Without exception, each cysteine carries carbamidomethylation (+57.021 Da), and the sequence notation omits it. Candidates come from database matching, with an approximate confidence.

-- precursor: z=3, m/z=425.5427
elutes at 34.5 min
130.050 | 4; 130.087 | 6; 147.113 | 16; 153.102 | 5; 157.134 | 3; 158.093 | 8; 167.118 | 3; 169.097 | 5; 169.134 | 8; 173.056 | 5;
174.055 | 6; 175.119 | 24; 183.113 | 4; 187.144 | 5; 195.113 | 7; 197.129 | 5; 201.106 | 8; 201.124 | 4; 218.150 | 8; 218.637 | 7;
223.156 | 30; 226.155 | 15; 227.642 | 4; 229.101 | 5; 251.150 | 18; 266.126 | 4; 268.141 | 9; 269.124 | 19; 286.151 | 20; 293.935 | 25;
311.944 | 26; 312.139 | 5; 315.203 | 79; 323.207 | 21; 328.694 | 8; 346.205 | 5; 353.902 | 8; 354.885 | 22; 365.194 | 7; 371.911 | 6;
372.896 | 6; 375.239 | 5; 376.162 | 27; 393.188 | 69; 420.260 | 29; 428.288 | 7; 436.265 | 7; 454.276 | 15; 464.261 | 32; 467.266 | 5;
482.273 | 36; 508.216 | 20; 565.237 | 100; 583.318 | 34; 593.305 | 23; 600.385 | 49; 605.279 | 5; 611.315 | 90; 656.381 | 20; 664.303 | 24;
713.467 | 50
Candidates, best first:
* ERPVEVGDW(diox)R (probable)
Modified residues: dioxidation on W9
Error: +0.9 ppm
Intensity explained: 51%
Neutral mass: 1273.606 Da
Order not shown by the fragments: E1-R2, P3-V4
Labelled peaks: 158.093 [y1-NH3], 169.134 [int PV-CO], 173.056 [int GD], 175.119 [y1], 197.129 [int PV], 268.141 [b2-H2O], 269.124 [b2-NH3], 286.151 [b2], 365.194 [b3-H2O], 376.162 [y2-NH3], 393.188 [y2], 454.276 [a4], 464.261 [b4-H2O], 482.273 [b4], 508.216 [y3], 565.237 [y4], 583.318 [a5], 593.305 [b5-H2O], 611.315 [b5], 664.303 [y5]

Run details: The material is from Mus musculus. Recorded for this sample: material: soleus muscle fiber sarcoplasm, laser-microdissected; extract: tryptic digest. The digest was prepared with trypsin. Instrument | Q Exactive.